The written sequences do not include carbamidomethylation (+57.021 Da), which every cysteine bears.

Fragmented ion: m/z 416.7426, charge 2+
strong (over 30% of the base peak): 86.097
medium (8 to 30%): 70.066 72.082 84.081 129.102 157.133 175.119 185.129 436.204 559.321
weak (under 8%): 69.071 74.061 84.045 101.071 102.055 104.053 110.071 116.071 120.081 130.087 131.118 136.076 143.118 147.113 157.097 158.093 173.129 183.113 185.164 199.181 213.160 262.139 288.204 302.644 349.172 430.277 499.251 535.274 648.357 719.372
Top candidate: IAIVSSDK
Confidence: firm
Could also be: none
Calculated mass: 831.4702 Da | Precursor mass error: +0.6 ppm | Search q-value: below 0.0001 | From protein: ATP binding cassette sub family E (EmuJ_001052900, A0A068YE03) | Observed mass: 831.471 Da | Residues whose order the peaks leave open: I1-A2
What each peak is: {"y1": 147.113, "y2": 262.139, "y3": 349.172, "y4": 436.204, "y5": 535.274, "y6": 648.357, "b2": 185.129, "y1-H2O": 129.102, "y1-NH3": 130.087, "a2": 157.133, "internal-IV-CO": 185.164, "internal-IV": 213.160, "V immonium": 72.082, "K-NH3 immonium": 84.081, "L/I immonium": 86.097}

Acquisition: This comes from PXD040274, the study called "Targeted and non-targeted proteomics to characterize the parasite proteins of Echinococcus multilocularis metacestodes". The sample material stems from Echinococcus multilocularis. Experimental condition: material: metacestode vesicle tissue; method: nanoLC C18, Q Exactive, data-dependent label-free. Proteins were digested with trypsin. The technique used to fragment the peptides was HCD.